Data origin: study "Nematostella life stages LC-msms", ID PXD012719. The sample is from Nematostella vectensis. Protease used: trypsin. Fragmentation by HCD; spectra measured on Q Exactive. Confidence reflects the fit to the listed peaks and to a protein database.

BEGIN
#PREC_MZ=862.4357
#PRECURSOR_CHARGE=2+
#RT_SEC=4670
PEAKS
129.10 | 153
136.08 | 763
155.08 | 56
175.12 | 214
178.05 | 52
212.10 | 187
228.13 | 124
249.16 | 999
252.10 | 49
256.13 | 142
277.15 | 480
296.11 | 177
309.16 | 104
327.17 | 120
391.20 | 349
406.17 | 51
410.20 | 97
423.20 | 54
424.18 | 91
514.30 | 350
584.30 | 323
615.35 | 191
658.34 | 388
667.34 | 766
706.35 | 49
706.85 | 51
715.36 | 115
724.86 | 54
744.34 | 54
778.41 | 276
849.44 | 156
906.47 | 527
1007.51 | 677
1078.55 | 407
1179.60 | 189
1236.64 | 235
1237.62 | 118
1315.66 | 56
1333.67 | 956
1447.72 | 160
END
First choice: YINPGTATGAYTPLER
Certainty: 0.99
Mods: none; Formula: C77H118N20O25; Calculated monoisotopic mass: 1722.8577 Da; Explained intensity: 86%; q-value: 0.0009; Protein match: Vacuolar protein sorting-associated protein 29 (NEMVEDRAFT_v1g182326, A7RV73); Residues: 129-144; Species: Nematostella vectensis; Neutral mass: 1722.857 Da; Residues the ladder does not order: Y1-I2, P13-E15
Peak identities:
* 136.08 = imm(Y)
* 155.08 = internal PG
* 175.12 = y1
* 212.10 = internal NP
* 228.13 = internal IN
* 249.16 = a2
* 256.13 = internal PGT
* 277.15 = b2
* 327.17 = internal PGTA
* 391.20 = b3
* 514.30 = y4
* 615.35 = y5
* 658.34 = y13-H2O^2
* 667.34 = y13^2
* 715.36 = y14-H2O^2
* 778.41 = y6
* 849.44 = y7
* 906.47 = y8
* 1007.51 = y9
* 1078.55 = y10
* 1179.60 = y11
* 1236.64 = y12
* 1315.66 = y13-H2O
* 1333.67 = y13
* 1447.72 = y14